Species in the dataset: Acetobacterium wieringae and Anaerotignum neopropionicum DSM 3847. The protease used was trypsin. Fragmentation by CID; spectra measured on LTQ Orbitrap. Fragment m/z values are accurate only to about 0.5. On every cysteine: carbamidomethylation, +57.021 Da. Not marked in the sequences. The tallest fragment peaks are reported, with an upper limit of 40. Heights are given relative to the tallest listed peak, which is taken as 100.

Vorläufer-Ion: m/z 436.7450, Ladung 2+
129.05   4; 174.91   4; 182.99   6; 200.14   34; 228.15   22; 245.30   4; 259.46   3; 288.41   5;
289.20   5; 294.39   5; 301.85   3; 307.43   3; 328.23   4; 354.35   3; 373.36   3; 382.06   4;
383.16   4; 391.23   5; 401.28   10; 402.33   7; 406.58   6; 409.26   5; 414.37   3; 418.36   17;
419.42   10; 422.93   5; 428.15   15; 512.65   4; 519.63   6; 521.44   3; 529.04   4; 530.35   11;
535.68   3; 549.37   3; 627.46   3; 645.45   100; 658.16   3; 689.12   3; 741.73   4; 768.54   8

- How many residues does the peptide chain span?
  The peptide has 7 residues.

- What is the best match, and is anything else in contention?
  {"NIDEILR": 0.98}

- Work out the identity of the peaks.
  288.41 -> y_2, 401.28 -> y_3, 530.35 -> y_4, 645.45 -> y_5, 228.15 -> b_2, 627.46 -> y_5-H2O, 200.14 -> a_2

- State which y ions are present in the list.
  y2, y3, y4 and y5.

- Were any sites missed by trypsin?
  Zero.